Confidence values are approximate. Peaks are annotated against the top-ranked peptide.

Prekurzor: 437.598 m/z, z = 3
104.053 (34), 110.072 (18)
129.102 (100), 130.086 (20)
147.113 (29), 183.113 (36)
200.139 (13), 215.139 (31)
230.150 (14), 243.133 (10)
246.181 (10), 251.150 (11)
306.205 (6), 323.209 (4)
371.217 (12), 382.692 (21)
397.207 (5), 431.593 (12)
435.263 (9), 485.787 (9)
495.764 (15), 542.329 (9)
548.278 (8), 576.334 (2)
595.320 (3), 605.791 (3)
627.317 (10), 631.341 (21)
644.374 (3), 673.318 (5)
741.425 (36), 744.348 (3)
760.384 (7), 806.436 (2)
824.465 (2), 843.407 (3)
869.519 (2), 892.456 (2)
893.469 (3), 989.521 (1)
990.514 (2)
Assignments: 129.102 (y1-H2O) | 130.086 (y1-NH3) | 147.113 (y1) | 200.139 (a2) | 323.209 (b3-H2O) | 371.217 (y6(2+)) | 431.593 (precursor-H2O(3+)) | 435.263 (y7(2+)) | 485.787 (y8(2+)) | 542.329 (y9(2+)) | 595.320 (int. PQQQI) | 644.374 (y5) | 741.425 (y6) | 869.519 (y7)
Plausible peptides: {"QVLTKPQQQIK": "99%"}
Chemical formula: C58H103N17O17; Share of listed intensity explained: 48%; Bond coverage: 6 of 10

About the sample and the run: The material is from Mus musculus. Conditions of this sample: material: nuclear extract; extract: GFP-trap immunoprecipitate. Protein cleavage by trypsin. Instrument: Q Exactive HF-X (fragmentation by HCD).